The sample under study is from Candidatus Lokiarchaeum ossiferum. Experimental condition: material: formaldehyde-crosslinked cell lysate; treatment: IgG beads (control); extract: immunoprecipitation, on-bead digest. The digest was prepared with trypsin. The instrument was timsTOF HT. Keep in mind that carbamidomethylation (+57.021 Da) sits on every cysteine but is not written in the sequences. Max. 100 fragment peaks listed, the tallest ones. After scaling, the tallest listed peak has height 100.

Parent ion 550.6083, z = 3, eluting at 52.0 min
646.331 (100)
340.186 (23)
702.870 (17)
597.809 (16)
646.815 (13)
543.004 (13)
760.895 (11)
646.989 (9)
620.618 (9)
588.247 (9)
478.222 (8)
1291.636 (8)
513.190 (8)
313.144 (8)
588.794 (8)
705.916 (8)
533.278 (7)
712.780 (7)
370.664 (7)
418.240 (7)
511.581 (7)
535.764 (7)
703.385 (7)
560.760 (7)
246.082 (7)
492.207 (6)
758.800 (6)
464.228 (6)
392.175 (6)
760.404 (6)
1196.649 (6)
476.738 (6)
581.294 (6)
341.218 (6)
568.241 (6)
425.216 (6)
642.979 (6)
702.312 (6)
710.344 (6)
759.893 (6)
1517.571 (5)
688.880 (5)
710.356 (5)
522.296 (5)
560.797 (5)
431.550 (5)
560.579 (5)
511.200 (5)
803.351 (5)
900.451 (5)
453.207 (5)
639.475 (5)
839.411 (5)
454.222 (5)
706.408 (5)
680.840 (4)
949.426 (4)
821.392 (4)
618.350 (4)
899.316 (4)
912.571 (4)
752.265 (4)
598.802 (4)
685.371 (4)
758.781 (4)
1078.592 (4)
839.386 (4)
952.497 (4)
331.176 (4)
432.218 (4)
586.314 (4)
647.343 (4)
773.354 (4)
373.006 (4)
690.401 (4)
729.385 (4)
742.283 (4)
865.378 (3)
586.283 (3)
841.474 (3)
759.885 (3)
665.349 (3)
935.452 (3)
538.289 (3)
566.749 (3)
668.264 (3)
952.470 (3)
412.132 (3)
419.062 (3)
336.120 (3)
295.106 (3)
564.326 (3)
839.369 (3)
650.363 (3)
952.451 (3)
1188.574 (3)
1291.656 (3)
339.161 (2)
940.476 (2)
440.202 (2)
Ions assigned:
a(3)	331.176
int IPE	340.186
y(3)	418.240
y(7)^2	476.738
y(8)^2	533.278
b(5)-17	568.241
y(4)	581.294
y(9)-18^2	588.794
y(9)^2	597.809
y(10)^2	646.331
y(11)^2	702.870
y(5)	710.344
y(12)^2	759.893
y(6)	839.386
y(7)-17	935.452
b(8)	940.476
y(7)	952.470
y(10)	1291.656
Putative peptide: MNIPEIIEEYDRK, confident, 99%
Mods: none; Monoisotopic mass: 1648.8131 Da; Precursor error: -6.0 ppm; Bonds covered: 10 of 12; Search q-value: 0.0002; Protein: Aromatic-amino-acid aminotransferase 2 (NEF87_002444, A0ABY6HUD6); Position in protein: 284-296; Protein's organism: Candidatus Lokiarchaeum; Observed mass: 1648.803 Da